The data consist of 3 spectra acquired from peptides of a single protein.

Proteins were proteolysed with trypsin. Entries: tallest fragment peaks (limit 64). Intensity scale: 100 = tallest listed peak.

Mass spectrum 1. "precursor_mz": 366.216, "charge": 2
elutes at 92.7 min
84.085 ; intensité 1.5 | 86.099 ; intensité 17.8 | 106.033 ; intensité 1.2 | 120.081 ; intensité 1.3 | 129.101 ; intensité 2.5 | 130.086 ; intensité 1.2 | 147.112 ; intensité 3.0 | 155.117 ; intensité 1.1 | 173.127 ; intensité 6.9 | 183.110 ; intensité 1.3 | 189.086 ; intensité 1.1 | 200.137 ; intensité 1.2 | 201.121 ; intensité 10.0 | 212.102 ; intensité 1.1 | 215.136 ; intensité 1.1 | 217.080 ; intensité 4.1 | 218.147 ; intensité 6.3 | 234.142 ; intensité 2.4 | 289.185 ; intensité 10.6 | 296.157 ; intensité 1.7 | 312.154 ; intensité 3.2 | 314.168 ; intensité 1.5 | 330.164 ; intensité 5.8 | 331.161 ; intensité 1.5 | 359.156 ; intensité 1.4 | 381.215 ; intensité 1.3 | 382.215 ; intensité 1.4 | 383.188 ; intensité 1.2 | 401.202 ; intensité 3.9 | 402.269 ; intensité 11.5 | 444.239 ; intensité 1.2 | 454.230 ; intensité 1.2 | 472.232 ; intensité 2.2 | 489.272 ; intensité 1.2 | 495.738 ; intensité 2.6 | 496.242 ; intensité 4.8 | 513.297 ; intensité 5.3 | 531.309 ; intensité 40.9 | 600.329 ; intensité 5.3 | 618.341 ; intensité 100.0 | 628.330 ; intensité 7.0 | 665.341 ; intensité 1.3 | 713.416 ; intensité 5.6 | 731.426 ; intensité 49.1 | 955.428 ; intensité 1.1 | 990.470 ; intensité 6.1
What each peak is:
147.112	y1
218.147	y2
289.185	y3
402.269	y4
531.309	y5
618.341	y6
201.121	b2
330.164	b3
129.101	y1-H2O
130.086	y1-NH3
200.137	y2-H2O
513.297	y5-H2O
600.329	y6-H2O
183.110	b2-H2O
312.154	b3-H2O
173.127	a2
731.426	p
189.086	internal-SE-CO
217.080	internal-SE
296.157	internal-EIA-H2O
314.168	internal-EIA
401.202	internal-SEIA
Putative IDs:
1) LSEIAAK (99%)

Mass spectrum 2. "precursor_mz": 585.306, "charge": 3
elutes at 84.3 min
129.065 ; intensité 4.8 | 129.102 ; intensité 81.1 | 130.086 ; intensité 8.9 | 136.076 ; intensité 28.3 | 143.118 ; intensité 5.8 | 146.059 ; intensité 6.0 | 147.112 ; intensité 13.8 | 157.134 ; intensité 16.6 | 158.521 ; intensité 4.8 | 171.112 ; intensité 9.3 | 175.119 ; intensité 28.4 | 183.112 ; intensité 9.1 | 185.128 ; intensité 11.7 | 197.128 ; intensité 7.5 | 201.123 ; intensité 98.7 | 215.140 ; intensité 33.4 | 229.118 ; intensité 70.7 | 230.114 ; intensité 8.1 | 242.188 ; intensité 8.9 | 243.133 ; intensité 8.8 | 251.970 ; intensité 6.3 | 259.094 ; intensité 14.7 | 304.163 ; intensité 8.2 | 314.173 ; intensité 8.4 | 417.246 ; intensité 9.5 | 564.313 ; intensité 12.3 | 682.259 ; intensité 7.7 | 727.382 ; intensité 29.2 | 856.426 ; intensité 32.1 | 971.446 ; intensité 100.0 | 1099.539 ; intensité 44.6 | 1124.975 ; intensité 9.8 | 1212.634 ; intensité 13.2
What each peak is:
175.119	y1
304.163	y2
417.246	y3
564.313	y4
727.382	y5
856.426	y6
971.446	y7
1099.539	y8
1212.634	y9
229.118	b2
201.123	a2
157.134	internal-IA-CO
185.128	internal-IA
215.140	internal-EI-CO
242.188	internal-LK
243.133	internal-EI
259.094	internal-EE
314.173	internal-EIA
136.076	Y immonium
Putative IDs:
1) VEEIALKDEYFIER (99%)

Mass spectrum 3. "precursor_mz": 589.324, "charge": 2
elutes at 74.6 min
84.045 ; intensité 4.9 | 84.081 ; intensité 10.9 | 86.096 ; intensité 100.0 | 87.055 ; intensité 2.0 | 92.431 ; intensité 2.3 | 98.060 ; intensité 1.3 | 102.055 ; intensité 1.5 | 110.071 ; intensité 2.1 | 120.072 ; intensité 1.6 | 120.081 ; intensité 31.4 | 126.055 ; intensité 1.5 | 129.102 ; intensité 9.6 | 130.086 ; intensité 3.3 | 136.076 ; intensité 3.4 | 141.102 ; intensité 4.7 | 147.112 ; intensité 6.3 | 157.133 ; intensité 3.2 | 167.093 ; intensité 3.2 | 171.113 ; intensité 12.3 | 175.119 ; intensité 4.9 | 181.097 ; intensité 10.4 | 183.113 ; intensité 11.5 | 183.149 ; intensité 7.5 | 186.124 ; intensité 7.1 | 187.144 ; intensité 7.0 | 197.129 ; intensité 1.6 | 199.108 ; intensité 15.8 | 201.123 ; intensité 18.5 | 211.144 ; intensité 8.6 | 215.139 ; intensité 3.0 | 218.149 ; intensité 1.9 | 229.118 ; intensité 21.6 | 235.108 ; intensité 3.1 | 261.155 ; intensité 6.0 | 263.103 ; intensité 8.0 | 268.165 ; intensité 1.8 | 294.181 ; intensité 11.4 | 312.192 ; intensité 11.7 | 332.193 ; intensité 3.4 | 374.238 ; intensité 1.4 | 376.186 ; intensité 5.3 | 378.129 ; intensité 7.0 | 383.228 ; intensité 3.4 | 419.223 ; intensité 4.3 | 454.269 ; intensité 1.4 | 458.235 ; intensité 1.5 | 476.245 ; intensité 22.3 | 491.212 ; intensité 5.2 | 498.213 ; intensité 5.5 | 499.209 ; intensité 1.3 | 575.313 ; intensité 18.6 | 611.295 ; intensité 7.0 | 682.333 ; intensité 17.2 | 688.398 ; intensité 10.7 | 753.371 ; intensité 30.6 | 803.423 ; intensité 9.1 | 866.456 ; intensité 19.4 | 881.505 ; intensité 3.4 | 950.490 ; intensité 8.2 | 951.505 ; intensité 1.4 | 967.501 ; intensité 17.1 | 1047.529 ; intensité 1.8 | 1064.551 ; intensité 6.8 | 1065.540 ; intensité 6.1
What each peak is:
175.119	y1
498.213	y3
611.295	y4
682.333	y5
753.371	y6
866.456	y7
967.501	y8
1064.551	y9
211.144	b2
312.192	b3
1047.529	y9-NH3
294.181	b3-H2O
183.149	a2
171.113	internal-PT-CO
181.097	internal-PT-H2O
187.144	internal-TL-CO
197.129	internal-TL-H2O
199.108	internal-PT
215.139	internal-TL
383.228	internal-PTLA
454.269	internal-PTLAA
86.096	L/I immonium
136.076	Y immonium
Putative IDs:
1) IPTLAAIC[Carbamidomethyl]YR (99%)

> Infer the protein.
Citrate synthase (gltA, P56062, Helicobacter pylori).

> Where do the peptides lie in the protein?
IPTLAAICYR (169-178), LSEIAAK (345-351), VEEIALKDEYFIER (352-365).

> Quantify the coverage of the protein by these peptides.
31 of 426 amino acid residues (7%).